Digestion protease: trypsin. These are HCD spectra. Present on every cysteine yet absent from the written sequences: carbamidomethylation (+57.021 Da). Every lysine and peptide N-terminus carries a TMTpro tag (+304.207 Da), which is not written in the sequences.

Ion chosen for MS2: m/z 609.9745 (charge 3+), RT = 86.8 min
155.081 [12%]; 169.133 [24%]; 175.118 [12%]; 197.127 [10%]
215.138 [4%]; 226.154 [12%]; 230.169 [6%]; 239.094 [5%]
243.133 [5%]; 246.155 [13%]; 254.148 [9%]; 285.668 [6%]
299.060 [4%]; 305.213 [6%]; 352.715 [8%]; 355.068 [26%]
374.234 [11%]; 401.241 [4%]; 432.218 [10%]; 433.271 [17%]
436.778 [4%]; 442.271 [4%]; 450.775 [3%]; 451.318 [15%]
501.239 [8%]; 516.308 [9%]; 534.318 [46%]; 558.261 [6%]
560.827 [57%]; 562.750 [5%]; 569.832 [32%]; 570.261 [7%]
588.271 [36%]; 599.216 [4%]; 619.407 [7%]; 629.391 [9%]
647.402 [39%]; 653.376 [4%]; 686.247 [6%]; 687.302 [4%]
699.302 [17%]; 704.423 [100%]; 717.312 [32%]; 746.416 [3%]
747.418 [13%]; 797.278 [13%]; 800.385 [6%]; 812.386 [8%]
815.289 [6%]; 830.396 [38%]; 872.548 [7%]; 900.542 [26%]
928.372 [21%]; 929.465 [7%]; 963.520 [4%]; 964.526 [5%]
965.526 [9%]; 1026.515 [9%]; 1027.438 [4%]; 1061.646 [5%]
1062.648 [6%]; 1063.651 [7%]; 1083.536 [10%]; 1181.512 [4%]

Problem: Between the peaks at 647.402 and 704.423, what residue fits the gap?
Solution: That is a gap of 57.021, so it matches glycine (G) (residue mass 57.021).

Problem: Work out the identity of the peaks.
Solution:
y1: 175.118
y2: 246.155
y4: 432.218
y5: 599.216
y6: 686.247
y7: 815.289
y8: 928.372
y9: 1027.438
y10 2+: 562.750
y11: 1181.512
b1: 433.271
b2: 534.318
b3: 647.402
b4: 704.423
b6: 900.542
y5-H3PO4: 501.239
y6-H3PO4: 588.271
y7-H3PO4: 717.312
y7-H2O: 797.278
y8-H3PO4: 830.396
y9-H3PO4: 929.465
y10-H3PO4: 1026.515
y11-H3PO4: 1083.536
b2-H2O: 516.308
b3-H2O: 629.391
a3: 619.407
a6: 872.548
internal GP: 155.081
internal PV-CO: 169.133
internal PV: 197.127
internal TL: 215.138
internal LE: 243.133
internal GPV: 254.148
cleaved tag: 305.213

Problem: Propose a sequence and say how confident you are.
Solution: QTLGPVLESS(ph)GEAR
How sure: 98%